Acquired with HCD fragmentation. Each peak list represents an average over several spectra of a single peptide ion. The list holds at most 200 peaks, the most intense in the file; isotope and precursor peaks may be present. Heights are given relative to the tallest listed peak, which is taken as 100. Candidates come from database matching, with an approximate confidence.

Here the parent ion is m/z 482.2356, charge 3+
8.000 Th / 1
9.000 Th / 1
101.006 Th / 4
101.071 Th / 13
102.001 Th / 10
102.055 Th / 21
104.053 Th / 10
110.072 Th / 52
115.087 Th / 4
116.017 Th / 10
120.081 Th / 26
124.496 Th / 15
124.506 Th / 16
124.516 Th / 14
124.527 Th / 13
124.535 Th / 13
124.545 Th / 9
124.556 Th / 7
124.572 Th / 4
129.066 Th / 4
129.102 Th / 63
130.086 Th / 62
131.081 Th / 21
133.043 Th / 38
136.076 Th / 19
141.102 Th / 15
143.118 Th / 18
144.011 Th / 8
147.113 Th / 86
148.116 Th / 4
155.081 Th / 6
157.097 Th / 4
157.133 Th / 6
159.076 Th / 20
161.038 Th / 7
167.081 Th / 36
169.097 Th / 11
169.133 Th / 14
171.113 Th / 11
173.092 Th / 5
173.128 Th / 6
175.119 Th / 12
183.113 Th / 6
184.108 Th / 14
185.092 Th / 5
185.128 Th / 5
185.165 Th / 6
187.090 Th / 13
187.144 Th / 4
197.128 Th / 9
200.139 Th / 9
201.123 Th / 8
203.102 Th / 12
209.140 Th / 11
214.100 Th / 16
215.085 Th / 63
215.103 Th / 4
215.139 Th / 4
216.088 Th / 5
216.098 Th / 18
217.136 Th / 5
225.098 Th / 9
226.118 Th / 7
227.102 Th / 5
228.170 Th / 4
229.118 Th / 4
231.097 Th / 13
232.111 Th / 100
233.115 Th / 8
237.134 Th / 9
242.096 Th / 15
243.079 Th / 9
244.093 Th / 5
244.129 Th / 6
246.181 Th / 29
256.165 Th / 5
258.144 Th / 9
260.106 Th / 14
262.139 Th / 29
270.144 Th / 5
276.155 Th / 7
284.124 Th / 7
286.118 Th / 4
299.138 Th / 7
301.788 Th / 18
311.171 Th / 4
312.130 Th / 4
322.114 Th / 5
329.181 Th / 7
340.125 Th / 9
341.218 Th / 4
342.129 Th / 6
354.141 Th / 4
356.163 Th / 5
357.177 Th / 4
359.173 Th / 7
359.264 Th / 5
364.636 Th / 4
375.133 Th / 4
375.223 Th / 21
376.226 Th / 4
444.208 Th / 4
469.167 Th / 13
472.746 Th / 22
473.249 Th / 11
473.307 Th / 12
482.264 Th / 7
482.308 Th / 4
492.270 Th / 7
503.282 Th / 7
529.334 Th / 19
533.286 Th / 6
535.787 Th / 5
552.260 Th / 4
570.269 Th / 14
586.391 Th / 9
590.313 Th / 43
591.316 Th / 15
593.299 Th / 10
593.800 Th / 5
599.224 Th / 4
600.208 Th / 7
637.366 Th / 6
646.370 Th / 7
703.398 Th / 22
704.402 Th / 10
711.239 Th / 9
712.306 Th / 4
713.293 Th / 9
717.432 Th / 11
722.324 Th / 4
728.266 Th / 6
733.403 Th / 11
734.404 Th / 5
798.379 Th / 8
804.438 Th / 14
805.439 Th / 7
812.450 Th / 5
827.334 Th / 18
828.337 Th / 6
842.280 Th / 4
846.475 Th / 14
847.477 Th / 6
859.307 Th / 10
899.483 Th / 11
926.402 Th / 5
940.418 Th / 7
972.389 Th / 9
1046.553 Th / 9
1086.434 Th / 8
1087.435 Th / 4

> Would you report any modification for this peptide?
Yes, this peptide carries carbamidomethylation on C1.

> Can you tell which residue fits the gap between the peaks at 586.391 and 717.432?
The distance between the peaks is 131.041, which fits the residue mass of methionine (M), 131.040.

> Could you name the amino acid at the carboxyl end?
Lysine, written K.

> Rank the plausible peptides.
#1 C[Carbamidomethyl]VDSHEMINIVK, 99%

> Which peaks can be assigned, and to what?
147.113 y1, 246.181 y2, 359.264 y3, 473.307 y4, 586.391 y5, 717.432 y6, 846.475 y7, 492.270 y8^2, 535.787 y9^2, 593.299 y10^2, 260.106 b2, 375.133 b3, 599.224 b5, 728.266 b6, 364.636 b6^2, 859.307 b7, 972.389 b8, 1086.434 b9, 129.102 y1-H2O, 130.086 y1-NH3, 228.170 y2-H2O, 242.096 b2-H2O, 133.043 a1, 232.111 a2, 322.114 int DSH-H2O, 340.125 int DSH, 341.218 int INI, 354.141 int SHE, 359.173 int MIN, 469.167 int DSHE, 102.055 imm. E, 104.053 imm. M, 110.072 imm. H, 148.116 y1 isotope, 233.115 a2 isotope, 593.800 y10^2 isotope, 847.477 y7 isotope, 1087.435 b9 isotope

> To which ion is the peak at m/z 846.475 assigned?
m/z 846.475 is due to y7, that is, the last 7 residues (EMINIVK), charge 1+.

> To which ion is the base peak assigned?
At m/z 232.111: a2, corresponding to the first 2 residues (CV), charge 1+, minus CO.

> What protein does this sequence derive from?
Probable pyridine nucleotide-disulfide oxidoreductase RclA (rclA, P77212), residues 396 to 407.

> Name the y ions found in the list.
y1, y2, y3, y4, y5, y6, y7, y8, y9 and y10.